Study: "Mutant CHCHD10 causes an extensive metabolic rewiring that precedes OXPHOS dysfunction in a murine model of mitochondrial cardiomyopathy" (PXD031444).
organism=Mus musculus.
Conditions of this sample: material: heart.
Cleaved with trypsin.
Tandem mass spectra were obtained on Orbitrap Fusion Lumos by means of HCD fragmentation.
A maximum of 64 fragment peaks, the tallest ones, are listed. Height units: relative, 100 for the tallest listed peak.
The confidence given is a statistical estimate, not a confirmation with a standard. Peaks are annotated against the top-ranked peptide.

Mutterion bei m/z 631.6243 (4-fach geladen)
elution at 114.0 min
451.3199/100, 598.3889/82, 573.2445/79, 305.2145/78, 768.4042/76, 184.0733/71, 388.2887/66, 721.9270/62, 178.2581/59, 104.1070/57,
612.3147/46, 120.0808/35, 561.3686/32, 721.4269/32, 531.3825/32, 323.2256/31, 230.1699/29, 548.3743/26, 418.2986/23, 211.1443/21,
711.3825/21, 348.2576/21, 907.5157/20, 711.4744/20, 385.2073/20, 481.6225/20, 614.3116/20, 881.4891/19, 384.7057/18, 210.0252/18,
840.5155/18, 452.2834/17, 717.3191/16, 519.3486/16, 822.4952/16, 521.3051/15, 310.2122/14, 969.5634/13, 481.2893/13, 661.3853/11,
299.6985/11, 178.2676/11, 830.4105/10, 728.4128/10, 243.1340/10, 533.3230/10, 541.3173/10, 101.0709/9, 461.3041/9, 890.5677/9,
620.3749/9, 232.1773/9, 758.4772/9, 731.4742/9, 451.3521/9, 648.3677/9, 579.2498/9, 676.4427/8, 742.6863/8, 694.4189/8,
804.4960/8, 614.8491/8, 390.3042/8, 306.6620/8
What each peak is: 101.0709: immonium Q, 120.0808: immonium F, 299.6985: y_2^2, 305.2145: tag ion, 451.3199: y_1, 452.2834: b_1, 598.3889: y_2, 612.3147: b_2, 711.3825: b_3, 711.4744: y_3, 721.4269: b_7^2, 731.4742: int(GLQK[TMTpro]), 768.4042: b_4, 840.5155: y_4, 881.4891: b_5, 969.5634: y_5
Best match: [TMTpro]-FC[Carbamidomethyl]VGLQK[TMTpro]IEEIFK[TMTpro]
Confidence in the match: good, 90%
Formula: C99[13C]21H194N20[15N]6O29S | Theoretical neutral mass: 2522.4752 Da | Explained intensity: 37% | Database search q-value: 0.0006 | Source protein: Creatine kinase M-type (Ckm, P07310) | Location: 253-265 | Species: Mus musculus | Measured neutral mass: 2522.468 Da | Residues the ladder does not order: Q6-K7